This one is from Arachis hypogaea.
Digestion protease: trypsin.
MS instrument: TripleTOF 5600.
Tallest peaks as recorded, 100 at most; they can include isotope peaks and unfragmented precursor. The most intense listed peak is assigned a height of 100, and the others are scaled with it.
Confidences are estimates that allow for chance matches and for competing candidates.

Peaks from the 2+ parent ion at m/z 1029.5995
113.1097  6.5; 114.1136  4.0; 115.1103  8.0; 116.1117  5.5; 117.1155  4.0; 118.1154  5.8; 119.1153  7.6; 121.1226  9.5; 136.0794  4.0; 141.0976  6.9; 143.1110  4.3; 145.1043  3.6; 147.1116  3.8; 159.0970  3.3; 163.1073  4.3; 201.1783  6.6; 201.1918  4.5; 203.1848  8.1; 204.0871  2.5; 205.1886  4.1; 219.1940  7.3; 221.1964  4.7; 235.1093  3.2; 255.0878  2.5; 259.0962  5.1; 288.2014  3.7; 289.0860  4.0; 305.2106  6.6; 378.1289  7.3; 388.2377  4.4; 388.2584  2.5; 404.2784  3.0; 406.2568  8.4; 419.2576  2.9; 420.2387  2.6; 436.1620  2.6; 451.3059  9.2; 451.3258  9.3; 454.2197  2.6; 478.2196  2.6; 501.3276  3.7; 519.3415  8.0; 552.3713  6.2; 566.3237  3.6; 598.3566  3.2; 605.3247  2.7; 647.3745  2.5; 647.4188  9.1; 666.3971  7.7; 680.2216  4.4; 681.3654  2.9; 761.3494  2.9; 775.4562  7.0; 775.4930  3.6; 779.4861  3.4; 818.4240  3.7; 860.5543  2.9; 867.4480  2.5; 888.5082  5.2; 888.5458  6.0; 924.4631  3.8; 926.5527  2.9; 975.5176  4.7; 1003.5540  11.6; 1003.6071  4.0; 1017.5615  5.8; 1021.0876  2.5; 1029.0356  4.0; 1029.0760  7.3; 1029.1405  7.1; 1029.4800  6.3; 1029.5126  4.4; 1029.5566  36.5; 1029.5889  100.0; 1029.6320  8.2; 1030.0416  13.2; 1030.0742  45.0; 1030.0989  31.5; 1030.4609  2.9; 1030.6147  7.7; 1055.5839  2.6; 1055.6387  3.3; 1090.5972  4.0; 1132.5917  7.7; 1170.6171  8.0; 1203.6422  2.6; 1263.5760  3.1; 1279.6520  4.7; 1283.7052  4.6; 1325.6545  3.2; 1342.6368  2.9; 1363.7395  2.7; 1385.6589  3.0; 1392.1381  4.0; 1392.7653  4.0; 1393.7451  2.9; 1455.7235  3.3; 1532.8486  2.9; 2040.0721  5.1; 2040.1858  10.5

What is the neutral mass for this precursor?
Neutral mass = 2 × (m/z − 1.00728) = 2057.184 Da.

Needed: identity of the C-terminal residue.
Residue: lysine (K).

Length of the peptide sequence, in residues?
The peptide has 12 residues.

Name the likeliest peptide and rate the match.
(itraq8)-TLQQIDEFLNTK(itraq8)
Est. probability: 0.99
Other candidates: -

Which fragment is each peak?
  113.1097 reporter
  114.1136 reporter
  115.1103 reporter
  116.1117 reporter
  117.1155 reporter
  118.1154 reporter
  119.1153 reporter
  121.1226 reporter
  305.2106 tag ion
  406.2568 b1
  451.3258 y1
  501.3276 b2-H2O
  519.3415 b2
  552.3713 y2
  666.3971 y3
  775.4562 b4
  779.4861 y4
  888.5458 b5
  926.5527 y5
  1003.5540 b6
  1021.0876 parent-NH3²⁺
  1055.5839 y6
  1132.5917 b7
  1170.6171 y7
  1279.6520 b8
  1283.7052 y8
  1392.7653 b9
  1393.7451 y9-H2O

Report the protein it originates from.
Rhodanese domain-containing protein (Ahy_A06g027654, A0A445CPC8), residues 327 to 338; the same sequence is also encoded elsewhere (other genes: 1).